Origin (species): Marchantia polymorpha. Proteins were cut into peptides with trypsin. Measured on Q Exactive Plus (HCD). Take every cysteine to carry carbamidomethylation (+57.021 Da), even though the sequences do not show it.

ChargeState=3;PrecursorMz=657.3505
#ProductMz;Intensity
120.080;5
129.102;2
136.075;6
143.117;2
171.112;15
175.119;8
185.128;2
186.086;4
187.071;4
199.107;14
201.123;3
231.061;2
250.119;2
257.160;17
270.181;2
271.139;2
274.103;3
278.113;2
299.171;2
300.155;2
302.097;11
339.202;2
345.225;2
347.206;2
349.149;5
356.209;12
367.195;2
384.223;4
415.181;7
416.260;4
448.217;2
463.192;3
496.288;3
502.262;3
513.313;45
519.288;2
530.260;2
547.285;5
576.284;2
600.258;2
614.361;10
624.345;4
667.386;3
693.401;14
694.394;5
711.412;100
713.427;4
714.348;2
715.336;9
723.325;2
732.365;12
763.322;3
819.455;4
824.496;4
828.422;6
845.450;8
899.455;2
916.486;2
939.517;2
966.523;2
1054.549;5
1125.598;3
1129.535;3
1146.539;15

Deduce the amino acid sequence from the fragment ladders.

At charge 3+, a precursor m/z of 657.3505 gives a neutral mass of 1969.030 Da.

y ladder, read from the C-terminal end, beginning with water plus a proton (19.018):
y1 175.119: +156.101 = R
y3 345.225: +170.106 = a gap, perhaps A + V, or G + L/I
y4 416.260: +71.035 = A
y5 513.313: +97.053 = P
y6 614.361: +101.048 = T
y7 711.412: +97.051 = P
y8 824.496: +113.084 = L/I
y9 939.517: +115.021 = D
y10 1054.549: +115.032 = D
Beyond the last y ion, up to the whole peptide (MH+): 915.49 = a gap (residues unknown)

b ions, from the N-terminus, starting at a proton (1.007):
b2 171.112: +170.105 = a gap, perhaps A + V, or G + L/I
b3 270.181: +99.069 = V
b4 384.223: +114.042 = N
b5 547.285: +163.062 = Y
b7 732.365: +185.080 = a gap, perhaps A + N, or G + Q
b8 845.450: +113.085 = L/I
b9 916.486: +71.036 = A
b11 1146.539: +230.053 = possibly D + D

Together the steps give [gap 170.105]VNY[gap 185.080]LADDLPTPA[gap 170.106]R, with each open stretch written as its mass. L = Leu or Ile.

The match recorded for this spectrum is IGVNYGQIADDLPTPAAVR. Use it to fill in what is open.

- IG: calculated 170.106, observed 170.105
- GQ: calculated 185.080, observed 185.080
- AV: calculated 170.106, observed 170.106
Total: 1969.027 Da calculated, 1969.030 Da from the precursor.

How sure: confident, 99%
Ions assigned: 175.12 [y1]; 345.23 [y3]; 416.26 [y4]; 513.31 [y5]; 257.16 [y5++]; 614.36 [y6]; 711.41 [y7]; 356.21 [y7++]; 824.50 [y8]; 939.52 [y9]; 1054.55 [y10]; 171.11 [b2]; 270.18 [b3]; 384.22 [b4]; 547.29 [b5]; 732.37 [b7]; 845.45 [b8]; 916.49 [b9]; 1146.54 [b11]; 496.29 [y5-NH3]; 299.17 [y6-NH3++]; 693.40 [y7-H2O]; 347.21 [y7-H2O++]; 367.20 [b4-NH3]; 530.26 [b5-NH3]; 714.35 [b7-H2O]; 715.34 [b7-NH3]; 828.42 [b8-NH3]; 899.46 [b9-NH3]; 143.12 [a2]; 519.29 [a5]; 185.13 [internal IA]; 186.09 [internal GQ]; 187.07 [internal AD]; 199.11 [internal PT]; 231.06 [internal DD]; 250.12 [internal NY-CO]; 271.14 [internal GVN]; 278.11 [internal NY]; 300.16 [internal IAD]; 302.10 [internal ADD]; 339.20 [internal PAAV]; 349.15 [internal YGQ]; 415.18 [internal IADD]; 463.19 [internal NYGQ]; 136.08 [Y immonium]